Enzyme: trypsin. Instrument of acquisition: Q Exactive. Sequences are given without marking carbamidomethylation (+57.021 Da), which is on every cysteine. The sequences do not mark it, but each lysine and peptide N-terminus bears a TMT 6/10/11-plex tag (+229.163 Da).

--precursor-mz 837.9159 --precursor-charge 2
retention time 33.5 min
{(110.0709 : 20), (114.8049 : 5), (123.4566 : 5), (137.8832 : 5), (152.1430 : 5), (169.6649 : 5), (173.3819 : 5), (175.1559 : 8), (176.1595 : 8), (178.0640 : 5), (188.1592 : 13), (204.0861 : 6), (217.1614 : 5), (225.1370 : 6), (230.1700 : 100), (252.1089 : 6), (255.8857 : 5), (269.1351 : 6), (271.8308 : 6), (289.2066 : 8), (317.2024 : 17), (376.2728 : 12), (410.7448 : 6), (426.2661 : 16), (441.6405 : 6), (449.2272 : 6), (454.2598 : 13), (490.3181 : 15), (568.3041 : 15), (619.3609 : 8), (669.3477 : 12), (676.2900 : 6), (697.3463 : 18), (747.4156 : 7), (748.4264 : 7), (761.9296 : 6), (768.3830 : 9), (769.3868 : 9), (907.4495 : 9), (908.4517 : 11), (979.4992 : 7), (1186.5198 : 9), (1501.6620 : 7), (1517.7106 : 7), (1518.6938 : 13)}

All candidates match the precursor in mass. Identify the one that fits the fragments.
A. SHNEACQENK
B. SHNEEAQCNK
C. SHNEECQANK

A.

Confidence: 0.99
Fragment matches:
y(1) 376.2728
y(2) 490.3181
y(3) 619.3609
y(4) 747.4156
y(5) 907.4495
b(1) 317.2024
b(2) 454.2598
b(3) 568.3041
b(4) 697.3463
b(5) 768.3830
a(1) 289.2066
a(2) 426.2661
a(4) 669.3477
immonium H 110.0709
tag ion 230.1700